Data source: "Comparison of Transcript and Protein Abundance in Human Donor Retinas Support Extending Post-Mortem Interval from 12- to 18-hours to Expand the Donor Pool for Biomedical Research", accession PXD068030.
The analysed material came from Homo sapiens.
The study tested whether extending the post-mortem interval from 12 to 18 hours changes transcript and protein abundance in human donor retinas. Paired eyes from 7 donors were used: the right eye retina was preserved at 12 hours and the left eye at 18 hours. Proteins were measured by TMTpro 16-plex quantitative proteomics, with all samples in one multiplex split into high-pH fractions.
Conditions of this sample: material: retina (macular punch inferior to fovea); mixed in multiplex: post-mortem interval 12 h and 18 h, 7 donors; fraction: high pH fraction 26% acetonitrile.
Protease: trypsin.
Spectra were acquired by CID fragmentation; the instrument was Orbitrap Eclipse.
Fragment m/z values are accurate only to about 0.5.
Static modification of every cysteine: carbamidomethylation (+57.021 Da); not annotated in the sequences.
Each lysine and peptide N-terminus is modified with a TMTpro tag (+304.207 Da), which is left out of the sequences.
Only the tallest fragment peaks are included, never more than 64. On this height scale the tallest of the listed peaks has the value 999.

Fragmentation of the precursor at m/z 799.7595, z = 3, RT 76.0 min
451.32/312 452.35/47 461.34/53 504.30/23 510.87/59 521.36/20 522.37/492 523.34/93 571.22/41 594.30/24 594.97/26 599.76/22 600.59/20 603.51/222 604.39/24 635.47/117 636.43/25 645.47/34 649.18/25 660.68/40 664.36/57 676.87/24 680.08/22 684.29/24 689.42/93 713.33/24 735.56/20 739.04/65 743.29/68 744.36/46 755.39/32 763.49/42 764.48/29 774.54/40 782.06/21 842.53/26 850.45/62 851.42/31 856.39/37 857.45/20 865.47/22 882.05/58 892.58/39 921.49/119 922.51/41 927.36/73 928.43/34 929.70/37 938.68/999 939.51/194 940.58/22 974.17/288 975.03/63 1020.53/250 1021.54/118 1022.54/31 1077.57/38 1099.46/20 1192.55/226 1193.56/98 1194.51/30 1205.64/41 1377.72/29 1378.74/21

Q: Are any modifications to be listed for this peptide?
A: No reportable modification.

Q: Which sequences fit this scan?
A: {"MEVWAVGDPSEEQLAK": 0.99}

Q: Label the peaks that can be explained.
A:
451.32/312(y1) 452.35/47(y1 13C) 461.34/53(?) 504.30/23(?) 510.87/59(?) 521.36/20(?) 522.37/492(y2) 523.34/93(y2 13C) 571.22/41(?) 594.30/24(?) 594.97/26(?) 599.76/22(?) 600.59/20(?) 603.51/222(y8++) 604.39/24(?) 635.47/117(y3) 636.43/25(?) 645.47/34(b9++) 649.18/25(?) 660.68/40(?) 664.36/57(b3) 676.87/24(?) 680.08/22(?) 684.29/24(?) 689.42/93(y10++) 713.33/24(?) 735.56/20(?) 739.04/65(y11++) 743.29/68(?) 744.36/46(?) 755.39/32(?) 763.49/42(y4) 764.48/29(?) 774.54/40(y12++) 782.06/21(?) 842.53/26(?) 850.45/62(b4) 851.42/31(b4 13C) 856.39/37(?) 857.45/20(?) 865.47/22(?) 882.05/58(b13++) 892.58/39(y5) 921.49/119(b5) 922.51/41(b5 13C) 927.36/73(?) 928.43/34(?) 929.70/37(?) 938.68/999(b14++) 939.51/194(?) 940.58/22(?) 974.17/288(b15++) 975.03/63(?) 1020.53/250(b6) 1021.54/118(y6) 1022.54/31(y6 13C) 1077.57/38(b7) 1099.46/20(?) 1192.55/226(b8) 1193.56/98(b8 13C) 1194.51/30(?) 1205.64/41(y8) 1377.72/29(y10) 1378.74/21(y10 13C)

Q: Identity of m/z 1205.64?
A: The ion y8 accounts for m/z 1205.64: the last 8 residues (PSEEQLAK), charge 1+.

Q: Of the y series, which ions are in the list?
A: y1, y2, y3, y4, y5, y6, y8, y10, y11 and y12.